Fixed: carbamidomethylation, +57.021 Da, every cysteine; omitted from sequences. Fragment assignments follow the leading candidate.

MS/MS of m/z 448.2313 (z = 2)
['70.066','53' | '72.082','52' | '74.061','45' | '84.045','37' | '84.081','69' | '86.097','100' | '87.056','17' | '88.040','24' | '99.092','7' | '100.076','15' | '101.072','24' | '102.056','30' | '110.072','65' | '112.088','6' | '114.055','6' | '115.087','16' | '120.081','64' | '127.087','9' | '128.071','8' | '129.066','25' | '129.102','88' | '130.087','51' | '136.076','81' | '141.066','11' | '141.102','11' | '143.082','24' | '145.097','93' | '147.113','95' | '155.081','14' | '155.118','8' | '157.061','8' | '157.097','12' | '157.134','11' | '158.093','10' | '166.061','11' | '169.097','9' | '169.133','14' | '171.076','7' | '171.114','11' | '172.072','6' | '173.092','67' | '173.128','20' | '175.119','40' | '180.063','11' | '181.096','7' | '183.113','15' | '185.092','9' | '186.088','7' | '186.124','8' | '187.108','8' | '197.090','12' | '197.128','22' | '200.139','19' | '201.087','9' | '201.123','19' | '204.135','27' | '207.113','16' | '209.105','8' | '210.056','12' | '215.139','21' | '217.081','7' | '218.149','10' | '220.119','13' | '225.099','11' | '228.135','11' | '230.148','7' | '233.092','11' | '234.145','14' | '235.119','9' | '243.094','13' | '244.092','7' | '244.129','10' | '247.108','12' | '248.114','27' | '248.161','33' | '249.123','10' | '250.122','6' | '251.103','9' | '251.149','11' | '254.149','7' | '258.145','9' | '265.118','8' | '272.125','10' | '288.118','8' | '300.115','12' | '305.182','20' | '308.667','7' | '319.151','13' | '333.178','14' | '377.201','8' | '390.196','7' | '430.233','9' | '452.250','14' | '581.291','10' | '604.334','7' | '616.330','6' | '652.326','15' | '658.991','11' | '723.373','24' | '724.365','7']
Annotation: y1 +K 147.11, y2 +G 204.14, y3 +T 305.18, y4 +F 452.25, y5 +E 581.29, y6 +A 652.33, y7 +A 723.37, b2 +TA 173.09, b3 +A 244.13, y1-18 129.10, y1-17 130.09, y2-18 186.12, y2-17 187.11, b2-18 155.08, a1 74.06, a2 145.10, int AAE 272.13, imm E-18 84.05, imm K-17 84.08, imm E 102.06, imm F 120.08
What it could be:
* TAAAEFTGK (confidence 99%)
Formula: C39H62N10O14 | Monoisotopic mass: 894.4447 Da | Error: +3.7 ppm | Explained intensity: 39% | Bonds covered: 7 of 8 | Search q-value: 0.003 | Cleavage: one end was not made by the enzyme | Residues whose order the peaks leave open: T1-A2

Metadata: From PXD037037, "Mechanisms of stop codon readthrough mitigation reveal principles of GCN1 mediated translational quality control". The study covers Caenorhabditis elegans and Homo sapiens. Digestion: trypsin. How were the spectra acquired? On Q Exactive HF, using HCD.